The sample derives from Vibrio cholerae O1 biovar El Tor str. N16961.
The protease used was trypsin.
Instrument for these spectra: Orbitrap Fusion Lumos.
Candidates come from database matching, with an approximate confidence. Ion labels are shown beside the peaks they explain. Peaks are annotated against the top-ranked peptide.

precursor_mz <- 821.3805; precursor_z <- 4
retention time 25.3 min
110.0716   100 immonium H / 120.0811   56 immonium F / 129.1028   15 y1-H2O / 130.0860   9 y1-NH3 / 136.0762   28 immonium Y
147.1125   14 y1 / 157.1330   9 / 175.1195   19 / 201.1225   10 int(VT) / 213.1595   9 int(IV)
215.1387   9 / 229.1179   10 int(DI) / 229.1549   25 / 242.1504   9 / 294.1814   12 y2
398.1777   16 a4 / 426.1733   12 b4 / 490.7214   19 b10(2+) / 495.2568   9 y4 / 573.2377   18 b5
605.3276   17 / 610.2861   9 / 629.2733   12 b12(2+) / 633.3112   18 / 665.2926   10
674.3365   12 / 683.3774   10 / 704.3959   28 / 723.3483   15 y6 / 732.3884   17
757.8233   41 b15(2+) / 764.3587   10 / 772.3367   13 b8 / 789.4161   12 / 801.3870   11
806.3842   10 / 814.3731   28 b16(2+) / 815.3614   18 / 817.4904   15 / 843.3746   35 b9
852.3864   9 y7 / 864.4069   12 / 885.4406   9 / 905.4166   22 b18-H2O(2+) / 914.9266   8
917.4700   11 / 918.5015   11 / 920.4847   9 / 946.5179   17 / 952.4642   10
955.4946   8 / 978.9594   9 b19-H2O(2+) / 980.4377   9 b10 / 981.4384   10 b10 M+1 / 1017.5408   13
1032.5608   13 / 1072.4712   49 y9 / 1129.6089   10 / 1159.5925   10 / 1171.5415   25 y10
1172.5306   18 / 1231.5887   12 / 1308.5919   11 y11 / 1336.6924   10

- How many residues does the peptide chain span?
  It has 30 residues.

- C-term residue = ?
  K, that is, lysine.

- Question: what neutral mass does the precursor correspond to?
  With 1.00728 as the proton mass, (m/z − 1.00728) × 4 = 3281.493 Da.

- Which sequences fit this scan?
  SSNHFGAAAHYNAADIVTFHVGYENNSNFK, high

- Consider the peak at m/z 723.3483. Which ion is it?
  The peak at m/z 723.3483 is the ion y6, which here means the last 6 residues (NNSNFK), charge 1+.

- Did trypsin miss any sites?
  None present.